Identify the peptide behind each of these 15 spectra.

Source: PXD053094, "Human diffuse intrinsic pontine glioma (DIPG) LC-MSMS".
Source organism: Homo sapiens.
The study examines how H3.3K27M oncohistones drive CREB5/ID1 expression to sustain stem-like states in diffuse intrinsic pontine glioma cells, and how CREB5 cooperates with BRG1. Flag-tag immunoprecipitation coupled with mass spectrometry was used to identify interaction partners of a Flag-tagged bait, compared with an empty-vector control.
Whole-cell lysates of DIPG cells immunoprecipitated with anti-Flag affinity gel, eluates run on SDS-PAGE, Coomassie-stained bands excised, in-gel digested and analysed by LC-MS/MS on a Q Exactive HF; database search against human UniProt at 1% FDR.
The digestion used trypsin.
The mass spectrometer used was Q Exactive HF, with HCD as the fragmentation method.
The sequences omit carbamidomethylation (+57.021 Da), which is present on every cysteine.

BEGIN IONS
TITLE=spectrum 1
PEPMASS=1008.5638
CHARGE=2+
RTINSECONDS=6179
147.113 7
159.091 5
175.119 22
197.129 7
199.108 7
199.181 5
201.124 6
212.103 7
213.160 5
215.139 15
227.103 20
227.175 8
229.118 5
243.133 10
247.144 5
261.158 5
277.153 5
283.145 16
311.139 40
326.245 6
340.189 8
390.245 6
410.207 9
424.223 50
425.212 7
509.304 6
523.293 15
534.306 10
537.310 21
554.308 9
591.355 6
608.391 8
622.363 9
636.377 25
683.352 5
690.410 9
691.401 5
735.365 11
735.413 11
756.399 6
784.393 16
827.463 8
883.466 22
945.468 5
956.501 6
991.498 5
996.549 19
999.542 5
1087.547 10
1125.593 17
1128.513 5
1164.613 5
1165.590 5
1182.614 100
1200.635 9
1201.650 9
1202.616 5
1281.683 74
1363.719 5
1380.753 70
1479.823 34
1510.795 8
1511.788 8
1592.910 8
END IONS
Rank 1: FYLLVVVGEIVTEEHLR
Conf.: 0.99
Competing matches: nothing close
PTMs: none
Matched peaks:
- y1+, 175.12
- LL-CO internal, 199.18
- VT internal, 201.12
- LV internal, 213.16
- EI-CO internal, 215.14
- LL internal, 227.18
- EI internal, 243.13
- YL internal, 277.15
- a2+, 283.15
- b2+, 311.14
- LLV internal, 326.25
- b3+, 424.22
- b4+, 537.31
- y4+, 554.31
- b5+, 636.38
- y5+, 683.35
- y6+, 784.39
- y7+, 883.47
- y8+, 996.55
- y9+, 1125.59
- y10-H2O+, 1164.61
- y10-NH3+, 1165.59
- y10+, 1182.61
- y11+, 1281.68
- y12-NH3+, 1363.72
- y12+, 1380.75
- y13+, 1479.82
- y14+, 1592.91

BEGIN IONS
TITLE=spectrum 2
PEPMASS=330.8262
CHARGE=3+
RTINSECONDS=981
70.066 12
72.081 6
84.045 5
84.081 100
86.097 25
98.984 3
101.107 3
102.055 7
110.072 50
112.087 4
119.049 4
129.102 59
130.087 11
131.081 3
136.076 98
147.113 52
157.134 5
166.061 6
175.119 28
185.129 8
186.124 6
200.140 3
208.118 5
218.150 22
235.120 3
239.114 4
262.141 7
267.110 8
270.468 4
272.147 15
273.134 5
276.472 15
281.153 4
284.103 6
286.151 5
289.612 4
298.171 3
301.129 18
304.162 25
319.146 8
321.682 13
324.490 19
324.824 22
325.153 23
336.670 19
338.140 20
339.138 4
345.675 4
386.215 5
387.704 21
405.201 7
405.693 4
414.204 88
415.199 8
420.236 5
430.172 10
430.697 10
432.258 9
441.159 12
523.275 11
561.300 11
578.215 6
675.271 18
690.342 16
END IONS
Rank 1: YHEEKER
Conf.: 0.99
Competing matches: nothing close
PTMs: none
Matched peaks:
- imm(E-H2O), 84.05
- imm(K-NH3), 84.08
- imm(K), 101.11
- imm(E), 102.06
- imm(H), 110.07
- imm(R-NH3), 112.09
- imm(Y), 136.08
- y1+, 175.12
- y3-NH3++, 208.12
- HE-CO internal, 239.11
- HE internal, 267.11
- y4-H2O++, 272.15
- a2+, 273.13
- y6+++, 276.47
- y4++, 281.15
- y2-H2O+, 286.15
- b2+, 301.13
- y2+, 304.16
- precursor-H2O+++, 324.82
- precursor-NH3+++, 325.15
- y5-H2O++, 336.67
- y5++, 345.68
- y6-H2O++, 405.20
- y6-NH3++, 405.69
- y6++, 414.20
- b3+, 430.17
- y3+, 432.26
- y4+, 561.30
- y5+, 690.34

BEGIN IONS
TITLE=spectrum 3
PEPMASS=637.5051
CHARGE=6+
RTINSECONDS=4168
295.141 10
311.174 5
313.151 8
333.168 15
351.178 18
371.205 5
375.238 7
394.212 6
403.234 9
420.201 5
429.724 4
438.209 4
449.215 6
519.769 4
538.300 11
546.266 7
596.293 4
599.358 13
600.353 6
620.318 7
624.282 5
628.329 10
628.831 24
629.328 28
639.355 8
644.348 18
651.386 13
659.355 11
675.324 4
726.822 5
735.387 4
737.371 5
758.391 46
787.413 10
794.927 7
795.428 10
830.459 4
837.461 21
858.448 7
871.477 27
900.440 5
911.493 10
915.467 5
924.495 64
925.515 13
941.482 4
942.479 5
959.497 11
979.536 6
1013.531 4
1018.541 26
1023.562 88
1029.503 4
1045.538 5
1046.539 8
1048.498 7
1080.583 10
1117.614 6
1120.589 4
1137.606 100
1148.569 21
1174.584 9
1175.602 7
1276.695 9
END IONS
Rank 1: RYEPIQATPPPPPLPSQYAQPSQPVTSASLHIHSK
Conf.: 0.90
Competing matches: nothing close
PTMs: none
Matched peaks:
- y5++, 311.17
- y3+, 371.21
- b6++, 394.21
- b7++, 429.72
- b3+, 449.22
- b9-H2O++, 519.77
- b4+, 546.27
- b5+, 659.36
- b6+, 787.41
- y15++, 794.93
- y15++ M+1, 795.43
- a7+, 830.46
- b7+, 858.45
- b16++, 871.48
- b8-H2O+, 941.48
- b8-NH3+, 942.48
- b8+, 959.50
- y9+, 979.54
- y10+, 1080.58
- y12+, 1276.70

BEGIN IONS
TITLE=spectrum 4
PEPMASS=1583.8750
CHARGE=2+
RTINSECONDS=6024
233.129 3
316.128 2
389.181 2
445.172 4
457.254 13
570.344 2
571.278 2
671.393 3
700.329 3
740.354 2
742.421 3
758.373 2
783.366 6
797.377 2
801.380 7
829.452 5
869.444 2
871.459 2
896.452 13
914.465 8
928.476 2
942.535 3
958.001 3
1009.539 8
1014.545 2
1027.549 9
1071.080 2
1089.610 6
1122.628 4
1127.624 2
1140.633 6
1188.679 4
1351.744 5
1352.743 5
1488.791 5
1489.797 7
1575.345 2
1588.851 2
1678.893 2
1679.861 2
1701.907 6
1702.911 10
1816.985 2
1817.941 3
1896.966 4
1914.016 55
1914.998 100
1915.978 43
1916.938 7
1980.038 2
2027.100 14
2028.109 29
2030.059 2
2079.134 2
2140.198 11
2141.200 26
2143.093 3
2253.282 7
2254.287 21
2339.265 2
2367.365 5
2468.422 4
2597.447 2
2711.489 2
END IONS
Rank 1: GVVWEETIILLPDNVHYVFLSATIPNAR
Conf.: 0.90
Competing matches: nothing close
PTMs: none
Matched peaks:
- WEE internal, 445.17
- y4+, 457.25
- y5+, 570.34
- b5+, 571.28
- y6+, 671.39
- b6+, 700.33
- y7+, 742.42
- b7-H2O+, 783.37
- b7+, 801.38
- y8+, 829.45
- b8-H2O+, 896.45
- b8+, 914.47
- y9+, 942.54
- b9-H2O+, 1009.54
- b9+, 1027.55
- y10+, 1089.61
- b10-H2O+, 1122.63
- b10+, 1140.63
- y11+, 1188.68
- y12+, 1351.74
- y12+ M+1, 1352.74
- y13+, 1488.79
- y13+ M+1, 1489.80
- precursor-NH3++, 1575.35
- b15+, 1678.89
- y15+, 1701.91
- y15+ M+1, 1702.91
- y17-NH3+, 1896.97
- y17+, 1914.02
- y18+, 2027.10
- y18+ M+1, 2028.11
- y20+, 2253.28

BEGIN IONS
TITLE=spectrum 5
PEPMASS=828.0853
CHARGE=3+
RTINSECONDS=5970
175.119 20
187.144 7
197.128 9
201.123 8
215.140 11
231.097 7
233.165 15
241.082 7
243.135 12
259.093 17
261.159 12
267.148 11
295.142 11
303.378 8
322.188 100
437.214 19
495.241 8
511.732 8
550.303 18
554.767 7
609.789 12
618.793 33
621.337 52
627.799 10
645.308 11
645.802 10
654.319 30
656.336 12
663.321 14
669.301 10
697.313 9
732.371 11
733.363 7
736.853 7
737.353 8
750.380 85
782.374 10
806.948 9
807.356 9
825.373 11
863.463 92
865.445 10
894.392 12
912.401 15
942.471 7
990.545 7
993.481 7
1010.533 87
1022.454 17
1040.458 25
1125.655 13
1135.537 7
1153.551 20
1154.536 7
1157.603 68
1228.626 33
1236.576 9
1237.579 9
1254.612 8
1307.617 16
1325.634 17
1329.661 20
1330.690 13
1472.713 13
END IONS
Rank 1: EELTSHQSQLTAFFLEALDFR
Conf.: 0.99
Competing matches: nothing close
PTMs: none
Matched peaks:
- y1+, 175.12
- LT-CO internal, 187.14
- LT-H2O internal, 197.13
- LT internal, 215.14
- a2+, 231.10
- FL-CO internal, 233.17
- b2-H2O+, 241.08
- EL internal, 243.14
- b2+, 259.09
- FL internal, 261.16
- FF-CO internal, 267.15
- FF internal, 295.14
- y2+, 322.19
- y3+, 437.21
- b9-H2O++, 511.73
- y4+, 550.30
- b11-H2O++, 618.79
- y5+, 621.34
- b11++, 627.80
- b12-H2O++, 654.32
- y11-H2O++, 656.34
- b12++, 663.32
- b6+, 697.31
- y6-H2O+, 732.37
- y6-NH3+, 733.36
- b13++, 736.85
- b13++ M+1, 737.35
- y6+, 750.38
- b7-H2O+, 807.36
- b7+, 825.37
- y7+, 863.46
- b8-H2O+, 894.39
- b8+, 912.40
- y8+, 1010.53
- b9-H2O+, 1022.45
- b9+, 1040.46
- b10-H2O+, 1135.54
- b10+, 1153.55
- y9+, 1157.60
- y10+, 1228.63
- b11-H2O+, 1236.58
- b11-NH3+, 1237.58
- b11+, 1254.61
- b12-H2O+, 1307.62
- b12+, 1325.63
- b13+, 1472.71

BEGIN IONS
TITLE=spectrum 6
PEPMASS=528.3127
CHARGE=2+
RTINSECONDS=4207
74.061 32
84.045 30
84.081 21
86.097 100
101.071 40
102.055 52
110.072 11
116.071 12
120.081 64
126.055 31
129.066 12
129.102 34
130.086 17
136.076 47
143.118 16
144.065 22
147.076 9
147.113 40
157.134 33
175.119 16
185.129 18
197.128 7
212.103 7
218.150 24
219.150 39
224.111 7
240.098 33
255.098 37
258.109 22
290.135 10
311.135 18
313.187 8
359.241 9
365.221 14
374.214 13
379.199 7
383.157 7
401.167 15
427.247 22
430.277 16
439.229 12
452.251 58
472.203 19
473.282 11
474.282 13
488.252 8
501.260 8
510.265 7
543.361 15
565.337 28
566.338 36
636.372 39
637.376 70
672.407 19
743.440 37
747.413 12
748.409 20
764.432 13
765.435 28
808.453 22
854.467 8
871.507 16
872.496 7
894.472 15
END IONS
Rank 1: ALQAEIAALR
Conf.: 0.99
Competing matches: nothing close
PTMs: none
Matched peaks:
- imm(E-H2O), 84.05
- imm(L/I), 86.10
- imm(Q), 101.07
- imm(E), 102.06
- a2+, 157.13
- y1+, 175.12
- b2+, 185.13
- b3+, 313.19
- y3+, 359.24
- y8-H2O++, 427.25
- y4+, 430.28
- y5+, 543.36
- y6+, 672.41
- y7+, 743.44
- y8-NH3+, 854.47
- y8+, 871.51

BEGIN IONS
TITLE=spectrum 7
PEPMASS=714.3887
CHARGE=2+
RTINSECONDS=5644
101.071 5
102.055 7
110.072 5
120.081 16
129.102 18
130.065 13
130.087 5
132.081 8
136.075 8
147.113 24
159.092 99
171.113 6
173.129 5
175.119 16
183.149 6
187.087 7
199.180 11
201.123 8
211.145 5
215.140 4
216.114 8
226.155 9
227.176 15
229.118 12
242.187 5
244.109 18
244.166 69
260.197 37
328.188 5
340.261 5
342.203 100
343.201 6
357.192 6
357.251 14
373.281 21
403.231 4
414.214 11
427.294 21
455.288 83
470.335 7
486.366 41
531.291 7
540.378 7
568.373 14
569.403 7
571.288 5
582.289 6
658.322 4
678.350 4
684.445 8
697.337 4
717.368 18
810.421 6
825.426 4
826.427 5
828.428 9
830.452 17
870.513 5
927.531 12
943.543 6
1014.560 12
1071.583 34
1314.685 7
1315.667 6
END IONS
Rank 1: LGWGSGWDVLLPK
Conf.: 0.99
Competing matches: nothing close
PTMs: none
Matched peaks:
- y1-H2O+, 129.10
- y1-NH3+, 130.09
- y1+, 147.11
- imm(W), 159.09
- b2+, 171.11
- y2-H2O+, 226.16
- y2+, 244.17
- DVL internal, 328.19
- b3+, 357.19
- y3+, 357.25
- b4+, 414.21
- y4+, 470.34
- y5+, 569.40
- y7+, 870.51
- y8+, 927.53
- y9+, 1014.56
- y10+, 1071.58
- y12+, 1314.69

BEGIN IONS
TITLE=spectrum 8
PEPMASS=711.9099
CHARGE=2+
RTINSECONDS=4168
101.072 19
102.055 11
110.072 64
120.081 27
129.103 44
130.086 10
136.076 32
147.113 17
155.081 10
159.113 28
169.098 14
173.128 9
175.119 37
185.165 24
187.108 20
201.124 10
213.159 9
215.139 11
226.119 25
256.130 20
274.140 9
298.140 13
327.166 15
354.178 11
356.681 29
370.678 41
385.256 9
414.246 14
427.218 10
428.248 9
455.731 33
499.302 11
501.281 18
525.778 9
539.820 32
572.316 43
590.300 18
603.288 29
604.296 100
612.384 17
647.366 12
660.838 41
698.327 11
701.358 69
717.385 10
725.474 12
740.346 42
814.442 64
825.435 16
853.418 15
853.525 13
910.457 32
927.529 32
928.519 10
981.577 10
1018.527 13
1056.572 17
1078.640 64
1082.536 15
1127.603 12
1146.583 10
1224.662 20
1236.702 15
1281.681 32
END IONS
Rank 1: SVSAPQQIINPIR
Conf.: 0.99
Competing matches: nothing close
PTMs: none
Matched peaks:
- imm(Q), 101.07
- a2+, 159.11
- b2-H2O+, 169.10
- y1+, 175.12
- b2+, 187.11
- b3-H2O+, 256.13
- b3+, 274.14
- b4-H2O+, 327.17
- PQQ internal, 354.18
- y3+, 385.26
- y4+, 499.30
- y9++, 539.82
- y5+, 612.38
- y6+, 725.47
- y7+, 853.53
- y8+, 981.58
- y9+, 1078.64
- y11+, 1236.70

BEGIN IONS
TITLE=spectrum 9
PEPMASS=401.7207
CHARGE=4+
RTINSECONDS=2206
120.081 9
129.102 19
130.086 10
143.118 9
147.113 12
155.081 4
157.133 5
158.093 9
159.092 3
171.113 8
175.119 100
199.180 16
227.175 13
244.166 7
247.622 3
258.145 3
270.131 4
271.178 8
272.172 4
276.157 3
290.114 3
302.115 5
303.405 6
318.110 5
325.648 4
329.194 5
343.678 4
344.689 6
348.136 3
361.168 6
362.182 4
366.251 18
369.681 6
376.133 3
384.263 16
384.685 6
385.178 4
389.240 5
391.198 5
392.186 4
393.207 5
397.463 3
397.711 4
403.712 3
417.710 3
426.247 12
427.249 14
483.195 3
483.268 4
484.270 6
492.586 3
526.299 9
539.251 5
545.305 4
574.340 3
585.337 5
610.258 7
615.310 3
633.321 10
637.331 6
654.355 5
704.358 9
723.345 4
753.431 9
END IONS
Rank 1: KGSEHQAIVQHLEK
Conf.: 0.99
Competing matches: nothing close
PTMs: none
Matched peaks:
- y1-H2O+, 129.10
- y1-NH3+, 130.09
- y1+, 147.11
- y2-H2O+, 258.15
- b5++, 270.13
- y2+, 276.16
- b6-NH3++, 325.65
- b7-NH3++, 361.17
- b7++, 369.68
- b4-NH3+, 385.18
- y3+, 389.24
- precursor-NH3++++, 397.46
- precursor-NH3++++ M+1, 397.71
- b8-NH3++, 417.71
- y13+++, 492.59
- y4+, 526.30
- b5+, 539.25
- y5-NH3+, 637.33
- y5+, 654.36
- y6+, 753.43

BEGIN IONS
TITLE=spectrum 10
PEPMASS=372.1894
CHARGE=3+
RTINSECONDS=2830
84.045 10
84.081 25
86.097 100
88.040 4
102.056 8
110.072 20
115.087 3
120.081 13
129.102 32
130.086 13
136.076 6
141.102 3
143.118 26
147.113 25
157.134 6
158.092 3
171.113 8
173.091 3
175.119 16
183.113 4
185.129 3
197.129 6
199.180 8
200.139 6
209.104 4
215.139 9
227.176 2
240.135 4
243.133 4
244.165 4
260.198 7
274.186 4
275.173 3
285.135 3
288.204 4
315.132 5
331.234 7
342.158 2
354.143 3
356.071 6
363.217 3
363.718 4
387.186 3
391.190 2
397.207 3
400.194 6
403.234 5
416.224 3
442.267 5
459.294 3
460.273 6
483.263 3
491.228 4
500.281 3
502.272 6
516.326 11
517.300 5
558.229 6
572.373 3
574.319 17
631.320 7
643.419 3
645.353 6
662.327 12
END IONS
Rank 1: GFHTDPEALK
Conf.: 0.99
Competing matches: nothing close
PTMs: none
Matched peaks:
- imm(E-H2O), 84.05
- imm(K-NH3), 84.08
- imm(L/I), 86.10
- imm(D), 88.04
- imm(E), 102.06
- imm(H), 110.07
- imm(F), 120.08
- y1-H2O+, 129.10
- y1-NH3+, 130.09
- y1+, 147.11
- y2+, 260.20
- y3+, 331.23
- b3+, 342.16
- HTD internal, 354.14
- y4-H2O+, 442.27
- y4+, 460.27
- b5+, 558.23

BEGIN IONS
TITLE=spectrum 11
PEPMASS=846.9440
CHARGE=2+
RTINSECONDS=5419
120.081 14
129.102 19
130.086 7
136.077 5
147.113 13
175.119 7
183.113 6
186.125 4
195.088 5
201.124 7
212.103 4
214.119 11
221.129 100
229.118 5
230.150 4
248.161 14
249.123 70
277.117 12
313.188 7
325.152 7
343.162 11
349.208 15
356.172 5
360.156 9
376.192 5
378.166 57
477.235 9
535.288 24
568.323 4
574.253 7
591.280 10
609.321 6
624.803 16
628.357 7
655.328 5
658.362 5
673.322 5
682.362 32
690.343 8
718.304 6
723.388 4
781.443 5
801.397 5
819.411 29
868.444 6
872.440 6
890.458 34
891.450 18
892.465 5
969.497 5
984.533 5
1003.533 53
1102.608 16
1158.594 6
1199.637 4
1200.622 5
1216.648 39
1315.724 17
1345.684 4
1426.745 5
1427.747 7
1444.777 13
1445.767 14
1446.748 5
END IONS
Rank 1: TFEVNVLAHFWTTK
Conf.: 0.99
Competing matches: nothing close
PTMs: none
Matched peaks:
- imm(F), 120.08
- y1-H2O+, 129.10
- y1-NH3+, 130.09
- y1+, 147.11
- VN-CO internal, 186.13
- EV-CO internal, 201.12
- VN internal, 214.12
- a2+, 221.13
- EV internal, 229.12
- y2-H2O+, 230.15
- y2+, 248.16
- b2+, 249.12
- FE internal, 277.12
- VNV internal, 313.19
- EVN-H2O internal, 325.15
- EVN internal, 343.16
- y3+, 349.21
- AHF internal, 356.17
- b3-H2O+, 360.16
- b3+, 378.17
- b4+, 477.24
- y4+, 535.29
- b5-NH3+, 574.25
- b5+, 591.28
- y11++, 658.36
- b6-NH3+, 673.32
- y5+, 682.36
- b6+, 690.34
- y6-H2O+, 801.40
- y6+, 819.41
- y7-H2O+, 872.44
- y7+, 890.46
- y8+, 1003.53
- y9+, 1102.61
- b10+, 1158.59
- y10-NH3+, 1199.64
- y10+, 1216.65
- y11+, 1315.72
- y12-H2O+, 1426.75
- y12-NH3+, 1427.75
- y12+, 1444.78

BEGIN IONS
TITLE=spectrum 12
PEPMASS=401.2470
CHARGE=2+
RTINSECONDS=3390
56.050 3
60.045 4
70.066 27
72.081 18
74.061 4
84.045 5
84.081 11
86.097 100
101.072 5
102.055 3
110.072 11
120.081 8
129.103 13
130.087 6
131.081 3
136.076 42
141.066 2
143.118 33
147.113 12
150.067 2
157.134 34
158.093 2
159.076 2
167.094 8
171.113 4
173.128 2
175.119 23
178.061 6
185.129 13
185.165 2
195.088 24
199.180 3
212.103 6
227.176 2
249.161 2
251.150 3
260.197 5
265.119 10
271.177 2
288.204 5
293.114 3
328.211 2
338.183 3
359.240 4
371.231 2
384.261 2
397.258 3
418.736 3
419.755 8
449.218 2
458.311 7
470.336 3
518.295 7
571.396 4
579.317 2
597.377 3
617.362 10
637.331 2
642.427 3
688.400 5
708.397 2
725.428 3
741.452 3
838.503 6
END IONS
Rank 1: LAVTELR
Conf.: 0.95
Competing matches: nothing close
PTMs: none
Matched peaks:
- imm(V), 72.08
- imm(T), 74.06
- imm(E-H2O), 84.05
- imm(L/I), 86.10
- imm(E), 102.06
- a2+, 157.13
- y1-NH3+, 158.09
- y1+, 175.12
- b2+, 185.13
- y2-NH3+, 271.18
- y2+, 288.20
- y4+, 518.30
- y5+, 617.36
- y6+, 688.40

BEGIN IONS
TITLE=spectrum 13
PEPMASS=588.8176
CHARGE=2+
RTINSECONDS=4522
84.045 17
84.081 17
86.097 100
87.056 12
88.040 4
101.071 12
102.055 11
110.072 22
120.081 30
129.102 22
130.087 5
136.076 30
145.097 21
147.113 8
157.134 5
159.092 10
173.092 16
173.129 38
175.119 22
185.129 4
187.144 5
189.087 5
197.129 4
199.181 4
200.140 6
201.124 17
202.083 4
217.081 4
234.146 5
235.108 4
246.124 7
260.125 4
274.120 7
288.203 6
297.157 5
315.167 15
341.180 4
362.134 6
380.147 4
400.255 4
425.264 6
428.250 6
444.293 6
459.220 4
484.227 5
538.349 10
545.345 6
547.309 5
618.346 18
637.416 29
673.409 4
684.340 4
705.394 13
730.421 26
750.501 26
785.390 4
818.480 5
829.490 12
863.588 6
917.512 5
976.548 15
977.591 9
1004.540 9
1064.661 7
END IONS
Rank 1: TASWLAAELSK
Conf.: 0.99
Competing matches: nothing close
PTMs: none
Matched peaks:
- imm(E-H2O), 84.05
- imm(K-NH3), 84.08
- imm(L/I), 86.10
- imm(E), 102.06
- y1-H2O+, 129.10
- y1-NH3+, 130.09
- a2+, 145.10
- y1+, 147.11
- imm(W), 159.09
- b2+, 173.09
- y2+, 234.15
- b3+, 260.13
- y5+, 547.31
- y6+, 618.35
- y8+, 917.51
- y9+, 1004.54

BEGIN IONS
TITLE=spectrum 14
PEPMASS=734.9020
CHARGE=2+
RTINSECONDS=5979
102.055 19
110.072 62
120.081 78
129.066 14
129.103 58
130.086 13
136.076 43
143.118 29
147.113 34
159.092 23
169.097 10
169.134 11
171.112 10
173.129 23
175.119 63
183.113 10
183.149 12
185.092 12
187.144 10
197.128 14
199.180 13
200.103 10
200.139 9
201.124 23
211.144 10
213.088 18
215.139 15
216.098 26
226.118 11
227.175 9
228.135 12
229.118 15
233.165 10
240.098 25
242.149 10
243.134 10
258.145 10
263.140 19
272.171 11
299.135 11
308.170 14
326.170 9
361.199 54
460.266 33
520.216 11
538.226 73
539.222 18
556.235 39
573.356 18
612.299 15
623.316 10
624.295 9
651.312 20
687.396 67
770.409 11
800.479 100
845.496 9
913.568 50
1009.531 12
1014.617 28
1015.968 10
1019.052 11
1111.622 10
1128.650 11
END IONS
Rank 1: (pyro)-QQTNTLLNLVWR
Conf.: 0.99
Competing matches: nothing close
PTMs: cyclisation to pyroglutamate on the N-terminus
Matched peaks:
- imm(W), 159.09
- y1+, 175.12
- TL-CO internal, 187.14
- TL-H2O internal, 197.13
- LL-CO internal, 199.18
- LN-CO internal, 200.14
- TL internal, 215.14
- TN internal, 216.10
- LL internal, 227.18
- LN internal, 228.14
- b2+, 240.10
- y2+, 361.20
- y3+, 460.27
- b5-H2O+, 538.23
- b5+, 556.24
- y4+, 573.36
- b6-H2O+, 651.31
- y5+, 687.40
- y6+, 800.48
- y7+, 913.57
- b9+, 1009.53
- y8+, 1014.62
- y9-NH3+, 1111.62
- y9+, 1128.65

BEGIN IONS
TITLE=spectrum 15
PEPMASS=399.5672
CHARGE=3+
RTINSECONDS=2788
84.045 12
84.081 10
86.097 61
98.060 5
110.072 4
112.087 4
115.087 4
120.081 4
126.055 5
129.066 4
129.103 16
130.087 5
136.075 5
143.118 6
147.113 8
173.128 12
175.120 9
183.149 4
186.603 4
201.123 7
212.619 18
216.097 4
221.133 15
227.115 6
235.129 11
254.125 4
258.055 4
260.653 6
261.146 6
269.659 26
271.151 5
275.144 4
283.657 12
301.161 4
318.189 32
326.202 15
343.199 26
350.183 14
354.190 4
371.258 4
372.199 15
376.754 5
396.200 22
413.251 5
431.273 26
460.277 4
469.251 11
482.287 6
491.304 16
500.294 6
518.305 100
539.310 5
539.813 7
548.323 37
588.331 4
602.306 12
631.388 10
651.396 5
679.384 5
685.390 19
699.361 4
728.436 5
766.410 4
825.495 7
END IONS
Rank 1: RSQPPRNITK
Conf.: 0.90
Competing matches: nothing close
PTMs: none
Matched peaks:
- imm(Q-NH3), 84.05
- imm(K-NH3), 84.08
- imm(L/I), 86.10
- imm(R-NH3), 112.09
- y1-H2O+, 129.10
- y1-NH3+, 130.09
- y1+, 147.11
- b3++, 186.60
- b2-NH3+, 227.12
- b4++, 235.13
- b5-NH3++, 275.14
- b5++, 283.66
- b3-H2O+, 354.19
- b3+, 372.20
- y7++, 413.25
- b4+, 469.25
- y5+, 631.39
- PPRNIT internal, 679.38
- y6+, 728.44
- y7+, 825.50